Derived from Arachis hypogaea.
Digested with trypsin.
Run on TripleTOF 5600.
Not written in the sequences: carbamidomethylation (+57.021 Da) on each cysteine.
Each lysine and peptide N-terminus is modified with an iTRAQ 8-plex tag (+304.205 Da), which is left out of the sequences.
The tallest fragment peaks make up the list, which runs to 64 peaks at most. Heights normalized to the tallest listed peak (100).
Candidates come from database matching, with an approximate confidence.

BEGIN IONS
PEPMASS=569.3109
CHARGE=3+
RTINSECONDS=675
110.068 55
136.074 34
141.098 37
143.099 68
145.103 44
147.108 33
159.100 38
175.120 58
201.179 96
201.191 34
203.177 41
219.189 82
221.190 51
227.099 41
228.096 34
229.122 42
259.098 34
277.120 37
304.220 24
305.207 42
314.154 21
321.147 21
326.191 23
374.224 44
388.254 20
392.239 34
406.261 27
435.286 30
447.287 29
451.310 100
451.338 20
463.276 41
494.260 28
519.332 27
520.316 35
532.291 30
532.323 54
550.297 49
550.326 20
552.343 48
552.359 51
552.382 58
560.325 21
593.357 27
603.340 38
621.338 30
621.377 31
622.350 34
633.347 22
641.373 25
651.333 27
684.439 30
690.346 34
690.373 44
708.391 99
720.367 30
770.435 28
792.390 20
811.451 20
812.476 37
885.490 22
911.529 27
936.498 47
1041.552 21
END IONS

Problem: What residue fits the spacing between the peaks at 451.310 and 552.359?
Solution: The residue mass of threonine (T) is 101.048, which matches the gap of 101.049.

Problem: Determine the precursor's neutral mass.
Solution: With 1.00728 as the proton mass, (m/z − 1.00728) × 3 = 1704.911 Da.

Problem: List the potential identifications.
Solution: SASASLDSMTK
Est. probability: 0.99
Other candidates: nothing close

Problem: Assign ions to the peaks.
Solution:
y1+: 451.310
y2+: 552.359
y4+: 770.435
b1+: 392.239
b2+: 463.276
b3+: 550.297
b4+: 621.338
b5+: 708.391
b7+: 936.498
b3-H2O+: 532.291
b4-H2O+: 603.340
b5-H2O+: 690.373
a2+: 435.286
tag ion: 305.207

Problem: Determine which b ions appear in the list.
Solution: b1, b2, b3, b4, b5 and b7.

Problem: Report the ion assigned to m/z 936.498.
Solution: Assignment for m/z 936.498: b7+, i.e. the first 7 residues (SASASLD), charge 1+.

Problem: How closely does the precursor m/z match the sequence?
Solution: The error is -4.0 ppm, given a calculated m/z of 569.3132.